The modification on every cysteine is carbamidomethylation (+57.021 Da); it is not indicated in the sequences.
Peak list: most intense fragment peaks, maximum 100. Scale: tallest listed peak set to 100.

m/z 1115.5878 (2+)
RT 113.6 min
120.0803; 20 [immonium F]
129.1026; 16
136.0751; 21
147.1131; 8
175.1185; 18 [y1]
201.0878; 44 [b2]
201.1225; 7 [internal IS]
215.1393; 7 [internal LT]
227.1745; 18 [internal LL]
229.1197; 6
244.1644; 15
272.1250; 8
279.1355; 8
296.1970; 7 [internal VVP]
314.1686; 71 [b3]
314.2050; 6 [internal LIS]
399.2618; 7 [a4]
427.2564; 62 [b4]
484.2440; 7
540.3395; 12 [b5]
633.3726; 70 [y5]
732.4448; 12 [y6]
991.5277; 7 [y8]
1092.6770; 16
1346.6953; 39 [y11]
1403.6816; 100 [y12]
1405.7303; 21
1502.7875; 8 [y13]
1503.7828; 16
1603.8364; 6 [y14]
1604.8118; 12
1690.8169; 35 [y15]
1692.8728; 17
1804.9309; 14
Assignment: AELLISTVGPEECVVPFLTR [0.99]
Molecular formula: C100H164N24O31S; Monoisotopic mass: 2229.1715 Da; Matched intensity: 75%; Backbone bonds with an ion: 12 of 19; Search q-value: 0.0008; Protein match: Methionine--tRNA ligase, cytoplasmic (Mars1, D3Z941); Location: 26-45; Taxon: Rattus norvegicus; Precursor neutral mass: 2229.161 Da; Residues whose order the peaks leave open: A1-E2, P10-E12, C13-V14, P16-T19

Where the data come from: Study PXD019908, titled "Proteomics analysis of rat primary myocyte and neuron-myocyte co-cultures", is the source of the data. Sampled organism(s): Rattus norvegicus. Experimental condition: material: neonatal cardiomyocyte and sympathetic neuron co-culture cells; treatment: co-culture with sympathetic stellate neurons. Protein cleavage by trypsin. Measurements were performed with Q Exactive as the instrument.